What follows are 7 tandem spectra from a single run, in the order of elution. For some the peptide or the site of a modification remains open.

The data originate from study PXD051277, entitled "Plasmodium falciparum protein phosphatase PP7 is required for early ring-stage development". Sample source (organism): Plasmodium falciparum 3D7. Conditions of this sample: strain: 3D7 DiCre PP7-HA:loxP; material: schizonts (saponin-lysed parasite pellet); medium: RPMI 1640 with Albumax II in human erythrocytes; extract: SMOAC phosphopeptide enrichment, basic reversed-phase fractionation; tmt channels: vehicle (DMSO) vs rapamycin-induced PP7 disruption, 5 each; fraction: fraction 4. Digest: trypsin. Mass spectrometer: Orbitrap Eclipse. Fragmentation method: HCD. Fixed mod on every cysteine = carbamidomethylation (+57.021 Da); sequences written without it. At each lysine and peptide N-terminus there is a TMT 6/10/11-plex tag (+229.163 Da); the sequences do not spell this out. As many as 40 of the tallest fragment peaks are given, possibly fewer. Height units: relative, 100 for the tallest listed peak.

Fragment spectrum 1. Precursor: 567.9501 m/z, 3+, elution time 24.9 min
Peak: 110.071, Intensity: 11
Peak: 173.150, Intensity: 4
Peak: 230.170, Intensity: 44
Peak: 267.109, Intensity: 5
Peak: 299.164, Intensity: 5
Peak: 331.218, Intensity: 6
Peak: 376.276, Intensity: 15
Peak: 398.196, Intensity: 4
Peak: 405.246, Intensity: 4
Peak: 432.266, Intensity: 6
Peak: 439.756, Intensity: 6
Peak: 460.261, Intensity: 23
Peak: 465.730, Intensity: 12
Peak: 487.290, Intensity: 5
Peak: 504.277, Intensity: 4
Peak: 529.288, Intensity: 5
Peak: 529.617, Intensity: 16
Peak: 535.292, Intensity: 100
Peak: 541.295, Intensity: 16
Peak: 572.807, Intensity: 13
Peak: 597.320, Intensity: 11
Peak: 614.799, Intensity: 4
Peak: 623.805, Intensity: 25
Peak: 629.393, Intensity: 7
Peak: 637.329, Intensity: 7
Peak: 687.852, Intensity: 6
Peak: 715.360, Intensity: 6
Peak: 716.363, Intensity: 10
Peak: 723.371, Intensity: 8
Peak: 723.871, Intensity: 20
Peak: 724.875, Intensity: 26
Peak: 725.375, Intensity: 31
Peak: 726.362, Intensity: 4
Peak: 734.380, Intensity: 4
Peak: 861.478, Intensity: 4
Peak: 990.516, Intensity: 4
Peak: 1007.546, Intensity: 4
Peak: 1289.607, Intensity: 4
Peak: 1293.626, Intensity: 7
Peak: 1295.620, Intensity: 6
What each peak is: H immonium = 110.071; cleaved tag = 230.170; internal-EH = 267.109; b3++ = 299.164; b1 = 331.218; y1 = 376.276; b5-H3PO4++ = 398.196; y4++ = 405.246; a2 = 432.266; y5-H3PO4++ = 439.756; b2 = 460.261; y6-H3PO4++ = 504.277; precursor-H3PO4+++ = 535.292; y7-H3PO4++ = 572.807; b3 = 597.320; b8-H3PO4++ = 614.799; y3-NH3 = 629.393; y8-H3PO4++ = 637.329; b4 = 726.362; y6-H3PO4 = 1007.546
Ranking:
- TEHES(+79.97)YNRK [very strong]
Species: Plasmodium falciparum

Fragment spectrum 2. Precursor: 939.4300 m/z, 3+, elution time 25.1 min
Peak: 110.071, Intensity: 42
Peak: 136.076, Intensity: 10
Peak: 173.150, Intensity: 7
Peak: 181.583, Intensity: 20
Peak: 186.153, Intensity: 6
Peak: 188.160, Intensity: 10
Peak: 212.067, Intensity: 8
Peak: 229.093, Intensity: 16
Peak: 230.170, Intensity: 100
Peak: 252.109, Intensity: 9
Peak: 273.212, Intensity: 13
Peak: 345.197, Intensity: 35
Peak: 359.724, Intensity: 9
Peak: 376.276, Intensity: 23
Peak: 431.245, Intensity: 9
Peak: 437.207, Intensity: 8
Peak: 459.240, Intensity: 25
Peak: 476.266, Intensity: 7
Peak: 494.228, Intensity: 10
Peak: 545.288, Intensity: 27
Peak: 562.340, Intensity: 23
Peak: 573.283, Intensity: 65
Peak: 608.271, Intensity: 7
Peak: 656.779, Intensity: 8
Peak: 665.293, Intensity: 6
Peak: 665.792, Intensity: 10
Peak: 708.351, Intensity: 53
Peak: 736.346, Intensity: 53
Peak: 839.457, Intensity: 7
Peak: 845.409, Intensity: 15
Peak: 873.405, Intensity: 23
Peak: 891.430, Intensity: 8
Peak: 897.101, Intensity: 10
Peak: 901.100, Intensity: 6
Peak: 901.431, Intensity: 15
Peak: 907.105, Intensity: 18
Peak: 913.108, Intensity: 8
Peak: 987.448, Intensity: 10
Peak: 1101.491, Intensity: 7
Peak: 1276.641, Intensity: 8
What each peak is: H immonium = 110.071; Y immonium = 136.076; internal-NN = 229.093; cleaved tag = 230.170; internal-HN = 252.109; b1 = 345.197; y4++ = 359.724; y1 = 376.276; a2 = 431.245; b5++ = 437.207; b2 = 459.240; b6++ = 494.228; a3 = 545.288; y3 = 562.340; b3 = 573.283; b8++ = 608.271; b9-NH3++ = 656.779; b9++ = 665.293; b9++ isotope = 665.792; a4 = 708.351; b4 = 736.346; a5 = 845.409; b5 = 873.405; b6 = 987.448; b7 = 1101.491; y10-H3PO4 = 1276.641
Ranking:
- DNNYHNNNNINNSSS(+79.97)SRGEK [very weak]
- DNNYHNNNNINNSSSS(+79.97)RGEK [very weak]
- DNNYHNNNNINNSS(+79.97)SSRGEK [very weak]
- DNNYHNNNNINNS(+79.97)SSSRGEK [very weak]
These differ only in where the modification sits.
Species: Plasmodium falciparum

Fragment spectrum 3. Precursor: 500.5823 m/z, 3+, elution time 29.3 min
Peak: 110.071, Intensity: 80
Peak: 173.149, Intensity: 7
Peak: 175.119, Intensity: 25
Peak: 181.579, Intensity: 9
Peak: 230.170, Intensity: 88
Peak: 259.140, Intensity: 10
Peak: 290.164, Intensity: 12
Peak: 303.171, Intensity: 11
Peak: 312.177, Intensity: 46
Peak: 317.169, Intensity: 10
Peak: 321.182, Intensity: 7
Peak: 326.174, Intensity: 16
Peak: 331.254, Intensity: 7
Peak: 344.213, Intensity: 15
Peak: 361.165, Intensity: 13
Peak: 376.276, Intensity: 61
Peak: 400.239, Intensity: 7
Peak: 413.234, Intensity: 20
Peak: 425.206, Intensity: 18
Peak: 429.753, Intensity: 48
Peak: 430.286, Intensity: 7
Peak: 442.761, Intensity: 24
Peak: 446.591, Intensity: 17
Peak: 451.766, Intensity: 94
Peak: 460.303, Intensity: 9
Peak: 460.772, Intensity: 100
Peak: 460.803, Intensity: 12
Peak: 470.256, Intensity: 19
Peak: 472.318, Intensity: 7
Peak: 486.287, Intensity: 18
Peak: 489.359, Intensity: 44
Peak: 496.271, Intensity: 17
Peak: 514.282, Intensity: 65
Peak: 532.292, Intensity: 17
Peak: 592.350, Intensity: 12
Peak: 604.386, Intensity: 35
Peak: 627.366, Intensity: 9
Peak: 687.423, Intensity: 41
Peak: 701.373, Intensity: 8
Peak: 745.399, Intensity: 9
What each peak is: H immonium = 110.071; cleaved tag = 230.170; b4-H3PO4++ = 326.174; b1 = 344.213; y1 = 376.276; b2-H3PO4 = 413.234; y2 = 489.359; b3-H3PO4 = 514.282; y3 = 604.386; y4-CH4SO = 687.423
Ranking:
- NS(+79.97)THM(+15.99)DLK [strong]
- NST(+79.97)HM(+15.99)DLK [very weak]
These differ only in where the modification sits.
Species: Plasmodium falciparum

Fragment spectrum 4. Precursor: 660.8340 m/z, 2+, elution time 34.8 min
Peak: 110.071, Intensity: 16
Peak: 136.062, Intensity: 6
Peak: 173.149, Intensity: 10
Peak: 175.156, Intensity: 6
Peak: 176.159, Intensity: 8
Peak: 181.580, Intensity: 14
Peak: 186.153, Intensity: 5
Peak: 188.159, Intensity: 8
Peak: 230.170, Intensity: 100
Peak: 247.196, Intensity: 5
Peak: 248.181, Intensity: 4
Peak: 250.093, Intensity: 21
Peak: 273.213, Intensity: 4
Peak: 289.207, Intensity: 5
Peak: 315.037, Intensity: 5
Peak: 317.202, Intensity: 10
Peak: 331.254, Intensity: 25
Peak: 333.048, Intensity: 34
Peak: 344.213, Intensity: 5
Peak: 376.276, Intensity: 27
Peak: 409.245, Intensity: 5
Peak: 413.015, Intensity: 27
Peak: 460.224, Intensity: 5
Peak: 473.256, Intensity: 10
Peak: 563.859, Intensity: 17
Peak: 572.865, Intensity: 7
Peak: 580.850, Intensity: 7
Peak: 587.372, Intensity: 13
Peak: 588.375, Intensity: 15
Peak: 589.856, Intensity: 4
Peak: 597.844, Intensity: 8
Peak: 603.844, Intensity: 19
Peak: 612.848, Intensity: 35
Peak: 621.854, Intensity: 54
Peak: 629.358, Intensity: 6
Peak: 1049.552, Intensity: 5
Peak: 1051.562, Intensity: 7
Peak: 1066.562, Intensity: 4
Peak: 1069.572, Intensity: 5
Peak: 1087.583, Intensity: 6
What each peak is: cleaved tag = 230.170; a1 = 289.207; b1 = 317.202; y1 = 376.276; b3-H3PO4 = 473.256; y3 = 587.372
Ranking:
- SS(+79.97)SYPNK [very weak]
- SSSY(+79.97)PNK [very weak]
- SSS(+79.97)YPNK [very weak]
These differ only in where the modification sits.
Species: Plasmodium falciparum

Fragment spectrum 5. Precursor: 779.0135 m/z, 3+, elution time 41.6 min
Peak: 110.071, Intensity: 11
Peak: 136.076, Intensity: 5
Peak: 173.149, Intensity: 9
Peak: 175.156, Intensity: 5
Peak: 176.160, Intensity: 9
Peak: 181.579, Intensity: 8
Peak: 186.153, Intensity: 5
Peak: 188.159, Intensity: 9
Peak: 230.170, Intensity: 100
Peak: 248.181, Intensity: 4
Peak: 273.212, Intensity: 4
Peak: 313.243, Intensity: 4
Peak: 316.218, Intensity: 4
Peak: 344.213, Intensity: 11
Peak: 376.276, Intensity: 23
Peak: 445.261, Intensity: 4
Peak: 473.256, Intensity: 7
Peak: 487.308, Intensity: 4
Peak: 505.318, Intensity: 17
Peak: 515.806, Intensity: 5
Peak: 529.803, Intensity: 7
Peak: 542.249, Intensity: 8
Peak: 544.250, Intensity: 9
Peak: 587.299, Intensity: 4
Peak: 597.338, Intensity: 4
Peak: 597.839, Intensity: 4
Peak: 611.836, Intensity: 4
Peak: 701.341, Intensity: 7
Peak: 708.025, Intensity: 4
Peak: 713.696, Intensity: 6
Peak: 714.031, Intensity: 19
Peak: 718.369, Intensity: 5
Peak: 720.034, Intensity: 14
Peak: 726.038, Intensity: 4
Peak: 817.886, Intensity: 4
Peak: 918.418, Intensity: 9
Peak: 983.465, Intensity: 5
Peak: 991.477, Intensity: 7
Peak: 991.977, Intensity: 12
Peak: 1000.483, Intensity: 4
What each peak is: Y immonium = 136.076; cleaved tag = 230.170; a1 = 316.218; b1 = 344.213; y1 = 376.276; a2 = 445.261; b2 = 473.256; y2-H2O = 487.308; y2 = 505.318; b5++ = 529.803; b3 = 587.299; b4 = 701.341
Ranking:
- NENNKYS(+79.97)S(+79.97)CDEK [weak]
- NENNKY(+79.97)S(+79.97)SCDEK [very weak]
- NENNKY(+79.97)SS(+79.97)CDEK [very weak]
These differ only in where the modification sits.
Species: Plasmodium falciparum

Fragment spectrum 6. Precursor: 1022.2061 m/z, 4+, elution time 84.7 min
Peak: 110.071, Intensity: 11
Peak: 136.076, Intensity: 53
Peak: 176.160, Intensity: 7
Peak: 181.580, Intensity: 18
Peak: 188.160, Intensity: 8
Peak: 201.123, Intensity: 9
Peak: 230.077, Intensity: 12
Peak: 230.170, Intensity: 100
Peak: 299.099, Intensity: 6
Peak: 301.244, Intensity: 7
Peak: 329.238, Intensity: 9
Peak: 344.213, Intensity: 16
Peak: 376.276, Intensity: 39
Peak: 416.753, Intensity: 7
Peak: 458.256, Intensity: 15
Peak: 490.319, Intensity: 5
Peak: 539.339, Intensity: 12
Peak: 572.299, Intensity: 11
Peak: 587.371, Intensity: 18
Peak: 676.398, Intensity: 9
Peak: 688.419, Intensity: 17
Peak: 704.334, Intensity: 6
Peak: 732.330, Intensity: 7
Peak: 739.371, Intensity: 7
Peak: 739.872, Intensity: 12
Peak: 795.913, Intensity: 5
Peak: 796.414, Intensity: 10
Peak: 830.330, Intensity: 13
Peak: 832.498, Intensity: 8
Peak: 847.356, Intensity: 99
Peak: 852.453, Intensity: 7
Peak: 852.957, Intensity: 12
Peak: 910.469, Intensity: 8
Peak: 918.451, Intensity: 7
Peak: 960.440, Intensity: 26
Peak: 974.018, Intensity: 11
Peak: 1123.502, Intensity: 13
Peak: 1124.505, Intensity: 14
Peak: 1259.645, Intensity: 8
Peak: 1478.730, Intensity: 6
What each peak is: H immonium = 110.071; Y immonium = 136.076; internal-IS = 201.123; internal-DN = 230.077; cleaved tag = 230.170; b1 = 344.213; y1 = 376.276; y4++ = 416.753; b2 = 458.256; y2 = 539.339; b3 = 572.299; y3 = 676.398; a4 = 704.334; b4 = 732.330; y10++ = 739.371; y10++ isotope = 739.872; y11++ = 795.913; y11++ isotope = 796.414; b5-NH3 = 830.330; y4 = 832.498; b5 = 847.356; y12++ = 852.453; y12++ isotope = 852.957; b6 = 960.440; b7 = 1123.502; b7 isotope = 1124.505
Ranking:
- NNNCDIYYS(+79.97)DNENDNLDIISSNQNDRHYK [moderate]
- NNNCDIYY(+79.97)SDNENDNLDIISSNQNDRHYK [very weak]
These differ only in where the modification sits.
Species: Plasmodium falciparum

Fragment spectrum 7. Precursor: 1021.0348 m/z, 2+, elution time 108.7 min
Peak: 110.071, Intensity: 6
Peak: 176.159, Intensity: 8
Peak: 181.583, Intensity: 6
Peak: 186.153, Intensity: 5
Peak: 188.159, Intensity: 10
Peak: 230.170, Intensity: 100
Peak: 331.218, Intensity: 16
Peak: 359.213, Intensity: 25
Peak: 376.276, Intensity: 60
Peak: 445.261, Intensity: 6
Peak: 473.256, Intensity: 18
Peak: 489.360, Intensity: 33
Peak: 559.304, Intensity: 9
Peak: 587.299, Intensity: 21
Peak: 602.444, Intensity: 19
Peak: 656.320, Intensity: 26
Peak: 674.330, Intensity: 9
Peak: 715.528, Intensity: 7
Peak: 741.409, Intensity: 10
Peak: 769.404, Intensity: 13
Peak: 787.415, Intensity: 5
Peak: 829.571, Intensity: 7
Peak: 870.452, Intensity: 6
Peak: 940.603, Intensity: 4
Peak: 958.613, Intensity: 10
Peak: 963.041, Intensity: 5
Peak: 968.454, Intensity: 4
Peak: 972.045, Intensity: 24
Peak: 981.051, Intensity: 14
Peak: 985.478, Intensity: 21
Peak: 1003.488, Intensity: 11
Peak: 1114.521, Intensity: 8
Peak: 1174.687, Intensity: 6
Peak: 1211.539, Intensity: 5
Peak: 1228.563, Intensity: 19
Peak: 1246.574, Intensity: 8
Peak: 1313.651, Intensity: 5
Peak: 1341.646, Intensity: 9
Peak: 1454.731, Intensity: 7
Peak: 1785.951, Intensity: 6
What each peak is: cleaved tag = 230.170; a1 = 331.218; b1 = 359.213; y1 = 376.276; a2 = 445.261; b2 = 473.256; y2 = 489.360; a3 = 559.304; b3 = 587.299; y3 = 602.444; b4-H2O = 656.320; b4 = 674.330; y4 = 715.528; b5-H2O = 769.404; b5 = 787.415; y5 = 829.571; b6-H3PO4 = 870.452; y6-H2O = 940.603; y6 = 958.613; precursor-H3PO4++ = 972.045; b7-H3PO4 = 985.478; b8-H3PO4 = 1114.521; b9-H3PO4 = 1228.563; b10-H3PO4 = 1341.646; b11-H3PO4 = 1454.731
Ranking:
- ENNSLT(+79.97)DENLLLK [strong]
- ENNS(+79.97)LTDENLLLK [very weak]
These differ only in where the modification sits.
Species: Plasmodium falciparum